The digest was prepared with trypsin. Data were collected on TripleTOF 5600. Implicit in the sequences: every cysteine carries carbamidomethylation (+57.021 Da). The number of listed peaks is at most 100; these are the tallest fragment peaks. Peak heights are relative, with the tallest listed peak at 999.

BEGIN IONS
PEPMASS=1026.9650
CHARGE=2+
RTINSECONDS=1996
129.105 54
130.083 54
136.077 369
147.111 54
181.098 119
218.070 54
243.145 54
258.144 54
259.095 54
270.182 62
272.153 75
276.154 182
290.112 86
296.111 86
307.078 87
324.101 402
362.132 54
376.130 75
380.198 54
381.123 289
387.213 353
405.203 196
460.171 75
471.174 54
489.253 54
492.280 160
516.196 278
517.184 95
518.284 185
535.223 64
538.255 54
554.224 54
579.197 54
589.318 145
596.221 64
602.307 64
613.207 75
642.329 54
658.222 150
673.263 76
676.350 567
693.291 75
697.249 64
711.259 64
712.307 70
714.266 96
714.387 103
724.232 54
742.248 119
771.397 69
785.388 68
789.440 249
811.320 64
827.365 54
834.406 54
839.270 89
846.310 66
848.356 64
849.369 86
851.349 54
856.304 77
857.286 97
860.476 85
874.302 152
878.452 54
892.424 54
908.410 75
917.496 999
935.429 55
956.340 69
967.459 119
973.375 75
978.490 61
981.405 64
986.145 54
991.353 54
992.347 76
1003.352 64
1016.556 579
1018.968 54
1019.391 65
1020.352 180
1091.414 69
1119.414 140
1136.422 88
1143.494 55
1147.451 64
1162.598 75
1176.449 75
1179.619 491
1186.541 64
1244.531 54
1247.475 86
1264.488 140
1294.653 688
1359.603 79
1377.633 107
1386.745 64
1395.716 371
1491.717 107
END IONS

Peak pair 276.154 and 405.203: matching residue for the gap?
Gap of 129.049 observed, consistent with residue mass 129.043 for glutamate (E).

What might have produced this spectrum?
#1 YCGYNTDYVGAISAIEEK - confident

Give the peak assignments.
imm(Y) = 136.077; y1 = 147.111; y2-H2O = 258.144; y2 = 276.154; a2 = 296.111; b2 = 324.101; b3 = 381.123; y3 = 405.203; y4 = 518.284; y5 = 589.318; b5 = 658.222; y6 = 676.350; b6-NH3 = 742.248; y7 = 789.440; a7 = 846.310; b7-H2O = 856.304; b7-NH3 = 857.286; y8 = 860.476; b7 = 874.302; y9 = 917.496; y10 = 1016.556; b8-NH3 = 1020.352; b9-NH3 = 1119.414; b9 = 1136.422; y11-NH3 = 1162.598; b10-NH3 = 1176.449; y11 = 1179.619; b11-NH3 = 1247.475; b11 = 1264.488; y12 = 1294.653; y13 = 1395.716; y14-H2O = 1491.717

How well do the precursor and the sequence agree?
The calculated m/z is 1026.9646, so the error is +0.4 ppm.

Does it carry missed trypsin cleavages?
No site was missed.

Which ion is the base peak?
mz=917.496; ion=y9; description=the last 9 residues (GAISAIEEK), charge 1+

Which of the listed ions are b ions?
b2, b3, b5, b7, b9 and b11.